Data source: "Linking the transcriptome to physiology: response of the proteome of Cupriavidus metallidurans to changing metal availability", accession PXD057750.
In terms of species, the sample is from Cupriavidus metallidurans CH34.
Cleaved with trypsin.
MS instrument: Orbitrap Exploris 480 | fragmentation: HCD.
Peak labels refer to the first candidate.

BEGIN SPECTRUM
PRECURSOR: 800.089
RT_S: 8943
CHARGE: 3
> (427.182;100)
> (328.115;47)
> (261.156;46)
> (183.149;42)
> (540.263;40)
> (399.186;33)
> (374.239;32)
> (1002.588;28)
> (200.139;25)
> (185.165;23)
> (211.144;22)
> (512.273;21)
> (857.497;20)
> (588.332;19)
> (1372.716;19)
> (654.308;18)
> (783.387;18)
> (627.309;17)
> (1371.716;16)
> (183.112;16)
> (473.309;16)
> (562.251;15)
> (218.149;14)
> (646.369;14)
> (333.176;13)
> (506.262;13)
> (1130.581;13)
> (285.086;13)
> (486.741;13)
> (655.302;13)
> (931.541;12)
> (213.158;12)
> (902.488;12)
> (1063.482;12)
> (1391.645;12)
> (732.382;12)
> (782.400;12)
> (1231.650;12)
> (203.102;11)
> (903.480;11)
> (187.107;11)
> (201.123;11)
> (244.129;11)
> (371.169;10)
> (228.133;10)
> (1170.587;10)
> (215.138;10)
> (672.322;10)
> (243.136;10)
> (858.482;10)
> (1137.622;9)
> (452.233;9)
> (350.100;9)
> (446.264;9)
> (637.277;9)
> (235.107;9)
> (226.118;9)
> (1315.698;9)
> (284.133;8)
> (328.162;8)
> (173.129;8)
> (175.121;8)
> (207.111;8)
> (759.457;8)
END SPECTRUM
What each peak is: 333.18 -> y3 +GEK, 446.26 -> y4 +I, 646.37 -> y6 +SL, 759.46 -> y7 +L, 931.54 -> y9 +AT, 1002.59 -> y10 +A, 903.48 -> y17²⁺, 203.10 -> b2 +TT
Candidates: {"TTPPPVDLTNC[+57.0215]SIAATLSLIGEK": "fairly confident, 90%"}
PTMs: carbamidomethylation on C11; Elemental formula: C104H176N26O36S; Calculated mass: 2397.2461 Da; Matched intensity: 10%; Bonds covered: 8 of 22; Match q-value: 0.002; Precursor neutral mass: 2397.245 Da; Termini: one end was not made by the enzyme